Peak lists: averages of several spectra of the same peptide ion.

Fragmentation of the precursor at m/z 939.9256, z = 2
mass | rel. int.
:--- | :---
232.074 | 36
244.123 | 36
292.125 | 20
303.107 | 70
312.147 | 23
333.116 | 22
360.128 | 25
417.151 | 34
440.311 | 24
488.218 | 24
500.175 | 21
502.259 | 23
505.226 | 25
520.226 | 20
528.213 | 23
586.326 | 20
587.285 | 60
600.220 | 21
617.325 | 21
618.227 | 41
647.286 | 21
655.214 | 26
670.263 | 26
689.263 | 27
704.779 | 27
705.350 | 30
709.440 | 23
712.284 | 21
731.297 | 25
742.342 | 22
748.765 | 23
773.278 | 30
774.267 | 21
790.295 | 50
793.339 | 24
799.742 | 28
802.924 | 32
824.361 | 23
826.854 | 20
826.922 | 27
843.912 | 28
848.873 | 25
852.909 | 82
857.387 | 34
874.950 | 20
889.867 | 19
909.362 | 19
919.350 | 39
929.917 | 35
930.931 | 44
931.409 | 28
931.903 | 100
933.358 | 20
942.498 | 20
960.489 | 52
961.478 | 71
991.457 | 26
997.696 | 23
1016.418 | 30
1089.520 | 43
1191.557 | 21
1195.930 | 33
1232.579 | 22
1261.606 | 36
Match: C[Carbamidomethyl]AAGGNSATEPYIVAHNF
Confidence: confident, 99%
Mods: carbamidomethylation on C1 | Calculated mass: 1877.8366 Da | Matched intensity: 39% | Bond coverage: 12 of 17
Identified fragments: 303.107: b3, 587.285: y5, 960.489: y8, 790.295: b9, 930.931: precursor-18^2, 1089.520: y9, 618.227: b7, 919.350: b10, 1261.606: y11, 232.074: b2, 417.151: b5, 857.387: b17^2, 773.278: b9-17, 1016.418: b11, 931.409: precursor-17^2, 689.263: b8, 848.873: b17-17^2, 360.128: b4, 488.218: y4, 824.361: y16^2, 600.220: b7-18

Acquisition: In terms of species, the sample is from Zea mays. These are CID spectra.